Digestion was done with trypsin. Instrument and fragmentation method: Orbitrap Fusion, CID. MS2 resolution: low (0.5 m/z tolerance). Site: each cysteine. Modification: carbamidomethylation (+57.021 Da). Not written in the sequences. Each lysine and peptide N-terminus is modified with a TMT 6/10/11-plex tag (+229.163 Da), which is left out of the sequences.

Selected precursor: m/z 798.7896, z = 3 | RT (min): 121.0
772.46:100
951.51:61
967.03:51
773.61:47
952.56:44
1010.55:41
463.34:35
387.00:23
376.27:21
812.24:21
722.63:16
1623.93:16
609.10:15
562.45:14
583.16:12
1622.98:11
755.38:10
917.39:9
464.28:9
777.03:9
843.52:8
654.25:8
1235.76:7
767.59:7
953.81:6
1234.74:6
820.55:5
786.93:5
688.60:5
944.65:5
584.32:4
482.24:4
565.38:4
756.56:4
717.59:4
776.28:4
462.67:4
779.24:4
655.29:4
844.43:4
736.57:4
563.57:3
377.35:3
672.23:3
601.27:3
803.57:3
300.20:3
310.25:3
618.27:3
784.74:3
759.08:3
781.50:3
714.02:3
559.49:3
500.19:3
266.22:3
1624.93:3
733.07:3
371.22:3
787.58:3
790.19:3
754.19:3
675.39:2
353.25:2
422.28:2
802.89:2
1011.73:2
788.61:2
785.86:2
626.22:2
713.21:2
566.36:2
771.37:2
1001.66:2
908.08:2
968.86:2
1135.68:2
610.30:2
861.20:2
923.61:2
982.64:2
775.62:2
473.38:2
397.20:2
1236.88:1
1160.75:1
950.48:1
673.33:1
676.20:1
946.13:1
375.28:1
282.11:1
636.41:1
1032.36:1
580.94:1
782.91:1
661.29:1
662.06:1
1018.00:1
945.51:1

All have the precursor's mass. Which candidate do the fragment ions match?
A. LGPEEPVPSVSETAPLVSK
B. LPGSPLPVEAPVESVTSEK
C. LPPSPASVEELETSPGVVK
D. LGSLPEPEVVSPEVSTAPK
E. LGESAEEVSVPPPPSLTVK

Select A (LGPEEPVPSVSETAPLVSK). Totals of matched b and y ions: 20 for A, 3 for B, 2 for C, 6 for D and 6 for E.

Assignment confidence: 99%
Matched peaks: 376.27 = y1; 463.34 = y2; 562.45 = y3; 675.39 = y4; 772.46 = y5; 387.00 = y5^2; 843.52 = y6; 422.28 = y6^2; 944.65 = y7; 722.63 = y12^2; 820.55 = y14^2; 626.22 = b4; 755.38 = b5; 951.51 = b7; 1234.74 = b10; 917.39 = b16^2; 609.10 = b10-18^2; 802.89 = b14-18^2; 812.24 = b14^2 or y14-17^2; 1622.98 = b14 or y14-17; 377.35 = y1 M+1; 464.28 = y2 M+1; 563.57 = y3 M+1; 756.56 = b5 M+1; 773.61 = y5 M+1; 844.43 = y6 M+1; 945.51 = y7 M+1; 952.56 = b7 M+1